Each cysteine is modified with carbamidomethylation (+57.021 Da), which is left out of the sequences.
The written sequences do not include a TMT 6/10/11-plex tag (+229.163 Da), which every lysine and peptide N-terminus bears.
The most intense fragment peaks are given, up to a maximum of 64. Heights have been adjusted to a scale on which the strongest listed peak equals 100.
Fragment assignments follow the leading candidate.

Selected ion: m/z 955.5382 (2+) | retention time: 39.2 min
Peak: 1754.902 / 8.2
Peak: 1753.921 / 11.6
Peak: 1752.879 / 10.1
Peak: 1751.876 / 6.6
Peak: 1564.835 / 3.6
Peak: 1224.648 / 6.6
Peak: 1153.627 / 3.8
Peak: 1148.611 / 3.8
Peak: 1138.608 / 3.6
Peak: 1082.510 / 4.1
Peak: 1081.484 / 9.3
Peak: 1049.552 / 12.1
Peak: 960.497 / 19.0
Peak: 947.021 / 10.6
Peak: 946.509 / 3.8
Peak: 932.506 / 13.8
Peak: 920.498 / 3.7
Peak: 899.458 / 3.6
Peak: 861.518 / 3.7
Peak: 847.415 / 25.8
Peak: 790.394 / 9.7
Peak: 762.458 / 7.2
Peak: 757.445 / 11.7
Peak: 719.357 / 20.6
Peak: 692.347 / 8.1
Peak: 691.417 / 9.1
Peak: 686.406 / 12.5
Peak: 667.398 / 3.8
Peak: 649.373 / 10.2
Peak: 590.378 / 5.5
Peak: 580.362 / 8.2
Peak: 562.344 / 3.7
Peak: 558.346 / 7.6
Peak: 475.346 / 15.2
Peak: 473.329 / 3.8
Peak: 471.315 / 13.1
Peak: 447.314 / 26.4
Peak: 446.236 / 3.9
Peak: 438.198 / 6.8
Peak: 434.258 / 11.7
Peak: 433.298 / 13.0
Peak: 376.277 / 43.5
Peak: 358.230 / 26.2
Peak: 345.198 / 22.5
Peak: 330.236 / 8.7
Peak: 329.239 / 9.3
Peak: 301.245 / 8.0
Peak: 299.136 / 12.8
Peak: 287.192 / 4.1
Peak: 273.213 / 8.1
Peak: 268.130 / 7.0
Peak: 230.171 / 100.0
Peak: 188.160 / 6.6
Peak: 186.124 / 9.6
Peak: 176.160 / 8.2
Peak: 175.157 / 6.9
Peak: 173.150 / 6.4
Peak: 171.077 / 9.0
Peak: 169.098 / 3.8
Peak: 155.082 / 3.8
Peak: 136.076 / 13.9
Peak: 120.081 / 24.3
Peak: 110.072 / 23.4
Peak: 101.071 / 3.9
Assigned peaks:
* 101.071 = imm Q
* 136.076 = imm Y
* 230.171 = cleaved tag
* 330.236 = a(1)
* 358.230 = b(1)
* 376.277 = y(1)
* 447.314 = y(2)
* 471.315 = b(2)
* 558.346 = b(3)
* 562.344 = y(3)
* 649.373 = y(4)
* 686.406 = b(4)
* 757.445 = b(5)
* 762.458 = y(5)
* 861.518 = y(6)
* 920.498 = b(6)
* 947.021 = precursor-NH3++
* 1049.552 = b(7)
* 1148.611 = b(8)
* 1153.627 = y(8)
Plausible peptides:
1) QISQAYEVLSDAK, probability 99%
Monoisotopic mass: 1909.0562 Da
Matched intensity: 44%
Bonds covered: 12 of 12
Species: Homo sapiens
Observed mass: 1909.062 Da
Residues whose order the peaks leave open: none

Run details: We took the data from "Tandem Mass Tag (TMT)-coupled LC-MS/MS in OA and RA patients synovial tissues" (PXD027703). Sample species: Homo sapiens. Experimental condition: run type: fraction series; material: synovial tissue; mixed groups: rheumatoid arthritis pools and osteoarthritis pools; extract: high pH reversed-phase peptide fraction. The protein sample was treated with trypsin for digestion. Instrument = Q Exactive; fragmentation = HCD.